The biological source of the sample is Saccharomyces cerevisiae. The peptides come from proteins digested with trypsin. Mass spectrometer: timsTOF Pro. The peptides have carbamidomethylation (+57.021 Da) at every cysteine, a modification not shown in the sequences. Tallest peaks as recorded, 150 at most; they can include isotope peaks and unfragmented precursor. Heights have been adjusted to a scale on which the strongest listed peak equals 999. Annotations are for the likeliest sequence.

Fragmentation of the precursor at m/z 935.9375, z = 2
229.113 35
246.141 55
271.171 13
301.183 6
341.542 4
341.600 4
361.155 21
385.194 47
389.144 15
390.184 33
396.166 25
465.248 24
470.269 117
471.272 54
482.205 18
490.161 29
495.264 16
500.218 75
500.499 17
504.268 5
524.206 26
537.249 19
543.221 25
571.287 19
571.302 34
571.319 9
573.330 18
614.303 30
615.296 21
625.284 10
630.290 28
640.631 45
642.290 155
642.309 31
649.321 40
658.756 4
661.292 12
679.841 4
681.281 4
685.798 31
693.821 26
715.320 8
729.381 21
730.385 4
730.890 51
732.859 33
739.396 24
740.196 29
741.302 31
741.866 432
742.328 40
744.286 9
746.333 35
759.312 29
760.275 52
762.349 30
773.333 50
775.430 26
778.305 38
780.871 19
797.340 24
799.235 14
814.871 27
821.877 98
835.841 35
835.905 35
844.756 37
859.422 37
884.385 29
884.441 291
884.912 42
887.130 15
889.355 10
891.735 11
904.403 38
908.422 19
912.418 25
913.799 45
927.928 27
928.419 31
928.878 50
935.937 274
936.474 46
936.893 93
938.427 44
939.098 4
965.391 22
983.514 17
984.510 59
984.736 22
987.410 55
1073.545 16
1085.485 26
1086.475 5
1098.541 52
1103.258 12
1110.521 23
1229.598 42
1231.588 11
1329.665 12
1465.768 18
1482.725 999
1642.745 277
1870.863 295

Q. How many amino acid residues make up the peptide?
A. Residues: 17.

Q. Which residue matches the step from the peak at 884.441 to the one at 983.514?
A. The two peaks differ by 99.073; this matches valine (V), residue mass 99.068.

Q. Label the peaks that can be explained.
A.
ion	m/z
y4	470.269
y5	571.319
y8	884.441
y9	983.514
y10	1098.541
y11	1229.598
y11++	615.296
y14	1482.725
y14++	741.866
y15	1642.745
y15++	821.877
b3	389.144
b5	543.221
b6	642.290
b7	773.333
b9	987.410
y14-H2O++	732.859
a3	361.155
prec++	935.937
prec	1870.863
int. PGVMD	500.218
y4 iso1	471.272

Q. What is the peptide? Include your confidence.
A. DLCPGVMDVPTDTPTPR
Est. probability: 0.99

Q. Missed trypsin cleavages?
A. No missed cleavages.

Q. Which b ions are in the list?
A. b3, b5, b6, b7 and b9.

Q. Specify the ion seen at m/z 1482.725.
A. m/z 1482.725 = y14; the last 14 residues (PGVMDVPTDTPTPR), charge 1+.